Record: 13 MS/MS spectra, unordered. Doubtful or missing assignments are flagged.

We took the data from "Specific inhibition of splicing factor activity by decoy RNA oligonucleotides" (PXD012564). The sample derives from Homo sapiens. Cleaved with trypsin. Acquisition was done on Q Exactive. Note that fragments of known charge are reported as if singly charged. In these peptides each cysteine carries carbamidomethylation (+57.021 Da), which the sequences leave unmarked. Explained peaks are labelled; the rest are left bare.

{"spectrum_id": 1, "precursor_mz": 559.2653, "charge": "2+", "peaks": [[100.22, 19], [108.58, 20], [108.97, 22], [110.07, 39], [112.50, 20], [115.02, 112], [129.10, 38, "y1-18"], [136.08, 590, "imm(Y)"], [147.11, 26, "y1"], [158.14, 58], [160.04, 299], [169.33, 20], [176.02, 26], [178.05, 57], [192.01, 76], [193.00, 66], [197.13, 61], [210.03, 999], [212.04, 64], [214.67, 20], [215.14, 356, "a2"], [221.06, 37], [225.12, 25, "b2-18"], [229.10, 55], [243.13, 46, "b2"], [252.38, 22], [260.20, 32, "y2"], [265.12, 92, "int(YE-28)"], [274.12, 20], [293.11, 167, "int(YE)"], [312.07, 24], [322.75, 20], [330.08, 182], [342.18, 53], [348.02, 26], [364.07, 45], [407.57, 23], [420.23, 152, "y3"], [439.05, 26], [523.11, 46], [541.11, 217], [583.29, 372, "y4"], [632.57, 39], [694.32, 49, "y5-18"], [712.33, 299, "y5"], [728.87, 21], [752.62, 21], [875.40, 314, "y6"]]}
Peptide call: ELYEYCIK, 99%
Protein's organism: Homo sapiens; Order taken from the database: E1-L2

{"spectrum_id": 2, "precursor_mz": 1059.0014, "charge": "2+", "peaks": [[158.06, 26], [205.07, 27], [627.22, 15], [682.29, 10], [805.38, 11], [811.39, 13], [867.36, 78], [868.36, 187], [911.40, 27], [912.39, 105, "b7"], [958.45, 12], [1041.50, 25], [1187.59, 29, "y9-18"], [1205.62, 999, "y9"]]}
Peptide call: CIICTYTTVSEYHWRK, 60%; else none of these, 40%

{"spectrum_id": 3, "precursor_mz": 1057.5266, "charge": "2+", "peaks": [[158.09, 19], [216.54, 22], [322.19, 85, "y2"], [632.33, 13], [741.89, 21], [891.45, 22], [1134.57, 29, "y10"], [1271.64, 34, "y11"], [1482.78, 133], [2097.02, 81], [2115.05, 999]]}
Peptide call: WFNGQPIHAELSPVTDFR, 60%; else none of these, 40%

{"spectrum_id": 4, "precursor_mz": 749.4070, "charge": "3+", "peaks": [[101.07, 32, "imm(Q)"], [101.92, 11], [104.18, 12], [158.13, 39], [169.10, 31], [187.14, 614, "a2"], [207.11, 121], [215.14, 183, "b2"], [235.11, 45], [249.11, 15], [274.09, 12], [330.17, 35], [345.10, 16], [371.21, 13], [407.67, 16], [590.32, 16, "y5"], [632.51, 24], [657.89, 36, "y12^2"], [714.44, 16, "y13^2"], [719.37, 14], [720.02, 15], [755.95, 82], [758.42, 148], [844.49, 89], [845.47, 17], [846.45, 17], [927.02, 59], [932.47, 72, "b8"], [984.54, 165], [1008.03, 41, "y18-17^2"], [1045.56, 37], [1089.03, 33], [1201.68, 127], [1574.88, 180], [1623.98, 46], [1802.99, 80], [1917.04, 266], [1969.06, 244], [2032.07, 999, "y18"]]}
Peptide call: LTGM[+15.9949]ERDLVAIEAKLSDLQK, 60%; else none of these, 40%

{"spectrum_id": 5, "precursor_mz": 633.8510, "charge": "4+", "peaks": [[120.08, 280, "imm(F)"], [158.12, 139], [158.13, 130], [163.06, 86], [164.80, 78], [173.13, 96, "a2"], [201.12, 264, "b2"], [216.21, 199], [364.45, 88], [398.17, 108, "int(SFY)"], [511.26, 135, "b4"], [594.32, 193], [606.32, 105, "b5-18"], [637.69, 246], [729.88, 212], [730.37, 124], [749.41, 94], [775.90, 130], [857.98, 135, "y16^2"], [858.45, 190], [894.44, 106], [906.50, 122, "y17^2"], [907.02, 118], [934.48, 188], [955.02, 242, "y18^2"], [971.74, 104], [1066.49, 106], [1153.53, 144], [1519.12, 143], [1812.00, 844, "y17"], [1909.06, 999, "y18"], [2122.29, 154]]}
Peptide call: ISFYIPPPATHTLPTHLSAEIVK, 60%; else none of these, 40%

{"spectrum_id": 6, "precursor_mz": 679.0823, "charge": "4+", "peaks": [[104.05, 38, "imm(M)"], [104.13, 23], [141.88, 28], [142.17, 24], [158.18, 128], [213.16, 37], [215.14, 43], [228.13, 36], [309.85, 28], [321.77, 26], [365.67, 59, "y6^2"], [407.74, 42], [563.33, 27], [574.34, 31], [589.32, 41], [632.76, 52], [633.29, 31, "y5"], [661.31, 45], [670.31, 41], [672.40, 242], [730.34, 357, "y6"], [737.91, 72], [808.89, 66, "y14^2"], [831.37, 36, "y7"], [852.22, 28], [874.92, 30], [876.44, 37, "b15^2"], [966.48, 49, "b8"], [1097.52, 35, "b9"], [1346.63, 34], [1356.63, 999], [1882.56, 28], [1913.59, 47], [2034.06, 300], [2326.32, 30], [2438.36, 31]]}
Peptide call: IHQCISINMLADKLNMTPEEAER, 90%
Protein's organism: Homo sapiens; Order taken from the database: I1-N8, L10-N15, E19-R23

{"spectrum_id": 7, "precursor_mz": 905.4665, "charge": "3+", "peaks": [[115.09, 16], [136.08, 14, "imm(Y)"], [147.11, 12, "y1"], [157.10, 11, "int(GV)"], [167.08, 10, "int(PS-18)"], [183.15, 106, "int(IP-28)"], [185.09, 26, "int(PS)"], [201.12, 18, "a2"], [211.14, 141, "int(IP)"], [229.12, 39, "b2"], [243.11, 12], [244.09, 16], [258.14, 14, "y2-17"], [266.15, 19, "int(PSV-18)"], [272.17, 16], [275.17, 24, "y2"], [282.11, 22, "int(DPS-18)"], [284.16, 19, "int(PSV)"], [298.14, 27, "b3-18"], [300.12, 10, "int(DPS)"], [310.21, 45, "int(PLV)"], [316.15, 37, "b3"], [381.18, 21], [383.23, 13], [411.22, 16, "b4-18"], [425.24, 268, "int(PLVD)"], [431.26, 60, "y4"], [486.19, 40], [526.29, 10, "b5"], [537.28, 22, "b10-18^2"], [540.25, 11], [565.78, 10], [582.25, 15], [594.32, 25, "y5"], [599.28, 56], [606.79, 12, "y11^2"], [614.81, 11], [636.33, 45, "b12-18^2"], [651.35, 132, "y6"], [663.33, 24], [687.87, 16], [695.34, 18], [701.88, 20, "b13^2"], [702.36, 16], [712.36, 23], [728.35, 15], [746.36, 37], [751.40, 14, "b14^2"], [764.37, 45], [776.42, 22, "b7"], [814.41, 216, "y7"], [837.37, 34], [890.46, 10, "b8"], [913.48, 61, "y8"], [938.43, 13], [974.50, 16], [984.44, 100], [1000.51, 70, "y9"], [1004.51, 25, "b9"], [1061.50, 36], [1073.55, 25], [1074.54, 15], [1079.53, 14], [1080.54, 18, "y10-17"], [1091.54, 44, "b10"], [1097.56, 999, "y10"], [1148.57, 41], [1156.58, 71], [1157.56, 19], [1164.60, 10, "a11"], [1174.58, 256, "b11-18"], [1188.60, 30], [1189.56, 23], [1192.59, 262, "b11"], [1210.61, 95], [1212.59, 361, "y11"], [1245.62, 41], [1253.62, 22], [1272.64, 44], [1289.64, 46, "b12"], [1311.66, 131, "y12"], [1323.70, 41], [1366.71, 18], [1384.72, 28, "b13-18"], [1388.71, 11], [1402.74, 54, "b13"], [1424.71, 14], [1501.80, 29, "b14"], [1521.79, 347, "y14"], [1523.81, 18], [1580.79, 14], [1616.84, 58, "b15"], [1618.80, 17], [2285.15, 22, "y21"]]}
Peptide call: IDSIPHLNNSTPLVDPSVYGYGVQK isolated at M+1, 90%
Order taken from the database: I1-D2, H6-L7, G22-V23

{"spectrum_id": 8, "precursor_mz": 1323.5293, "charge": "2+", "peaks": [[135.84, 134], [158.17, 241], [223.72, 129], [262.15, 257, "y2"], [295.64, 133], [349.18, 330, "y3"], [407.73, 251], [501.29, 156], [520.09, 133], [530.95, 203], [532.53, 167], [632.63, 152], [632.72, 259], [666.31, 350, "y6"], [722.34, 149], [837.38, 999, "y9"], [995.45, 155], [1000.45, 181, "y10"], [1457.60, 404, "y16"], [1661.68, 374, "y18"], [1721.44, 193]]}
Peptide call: GSYGGGDGGYNGFGGDGGNYGGGPGYSSR, 90%
Protein's organism: Homo sapiens; Order taken from the database: G1-N11, G12-F13, G14-N19, P24-Y26, S28-R29

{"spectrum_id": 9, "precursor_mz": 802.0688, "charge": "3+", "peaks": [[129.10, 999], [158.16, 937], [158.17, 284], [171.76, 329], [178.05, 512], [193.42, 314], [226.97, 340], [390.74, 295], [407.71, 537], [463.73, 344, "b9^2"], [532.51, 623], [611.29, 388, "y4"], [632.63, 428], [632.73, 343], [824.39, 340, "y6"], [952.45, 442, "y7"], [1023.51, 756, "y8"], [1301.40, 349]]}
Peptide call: LKPDDSGVNIAEAAAQNVYCLR, 60%; else none of these, 40%

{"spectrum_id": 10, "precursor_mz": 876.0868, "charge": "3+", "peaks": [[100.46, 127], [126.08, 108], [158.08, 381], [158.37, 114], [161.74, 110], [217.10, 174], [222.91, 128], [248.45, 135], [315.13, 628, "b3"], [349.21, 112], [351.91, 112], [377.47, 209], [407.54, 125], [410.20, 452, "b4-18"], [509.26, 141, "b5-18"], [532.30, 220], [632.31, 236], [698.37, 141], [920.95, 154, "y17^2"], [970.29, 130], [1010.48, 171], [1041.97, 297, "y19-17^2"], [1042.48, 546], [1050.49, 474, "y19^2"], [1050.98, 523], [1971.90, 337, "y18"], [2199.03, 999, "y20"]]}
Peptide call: ENALVQMADANQAQLAM[+15.9949]NHLSGQR, 60%; else none of these, 40%

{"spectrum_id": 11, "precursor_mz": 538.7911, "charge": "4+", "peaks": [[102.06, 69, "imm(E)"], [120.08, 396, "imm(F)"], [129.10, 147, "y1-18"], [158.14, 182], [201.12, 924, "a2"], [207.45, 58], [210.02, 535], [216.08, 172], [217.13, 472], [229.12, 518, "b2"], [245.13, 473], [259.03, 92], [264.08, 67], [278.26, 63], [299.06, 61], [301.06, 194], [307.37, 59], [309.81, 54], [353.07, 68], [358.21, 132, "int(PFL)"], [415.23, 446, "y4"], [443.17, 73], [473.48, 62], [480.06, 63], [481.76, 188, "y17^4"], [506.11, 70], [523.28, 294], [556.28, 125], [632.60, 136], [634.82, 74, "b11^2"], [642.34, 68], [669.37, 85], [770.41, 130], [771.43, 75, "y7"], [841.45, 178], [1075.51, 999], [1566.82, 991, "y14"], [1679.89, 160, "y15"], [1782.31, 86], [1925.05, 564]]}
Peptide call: VEPFLPGHYEVLDLKPNGK, 90%
Protein's organism: Homo sapiens; Order taken from the database: V1-E2, P3-F4, P6-V11, D13-K15, P16-K19

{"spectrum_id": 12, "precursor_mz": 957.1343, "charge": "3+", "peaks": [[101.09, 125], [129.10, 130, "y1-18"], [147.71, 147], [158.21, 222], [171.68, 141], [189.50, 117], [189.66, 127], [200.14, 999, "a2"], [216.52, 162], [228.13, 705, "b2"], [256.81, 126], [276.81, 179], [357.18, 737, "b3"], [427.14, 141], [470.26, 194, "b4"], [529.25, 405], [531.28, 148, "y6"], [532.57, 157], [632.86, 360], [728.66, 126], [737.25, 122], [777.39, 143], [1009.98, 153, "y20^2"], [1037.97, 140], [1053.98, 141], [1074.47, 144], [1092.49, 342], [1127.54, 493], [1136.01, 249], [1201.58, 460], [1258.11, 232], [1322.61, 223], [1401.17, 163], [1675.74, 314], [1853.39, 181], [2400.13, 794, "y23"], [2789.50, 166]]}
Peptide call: NIELFFSGSAKPIYDDDPSLEGGVNGK, 60%; else none of these, 40%

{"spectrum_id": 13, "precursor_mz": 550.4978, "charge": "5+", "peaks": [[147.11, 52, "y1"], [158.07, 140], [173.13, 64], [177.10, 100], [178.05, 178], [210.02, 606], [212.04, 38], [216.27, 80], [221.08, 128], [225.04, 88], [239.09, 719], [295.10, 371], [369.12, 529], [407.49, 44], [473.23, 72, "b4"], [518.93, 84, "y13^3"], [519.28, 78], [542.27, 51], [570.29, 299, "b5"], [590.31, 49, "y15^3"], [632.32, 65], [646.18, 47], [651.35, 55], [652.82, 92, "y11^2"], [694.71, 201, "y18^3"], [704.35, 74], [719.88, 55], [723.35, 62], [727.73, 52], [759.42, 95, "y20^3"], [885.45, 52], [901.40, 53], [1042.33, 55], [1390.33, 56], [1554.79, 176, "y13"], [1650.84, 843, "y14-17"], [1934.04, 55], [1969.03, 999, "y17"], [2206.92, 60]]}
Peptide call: NTKEPPLSLTIHLTSPVVREEMEK, 90%
Protein's organism: Homo sapiens; Order taken from the database: N1-E4, S8-L9, T10-I11, H12-L13, T14-E23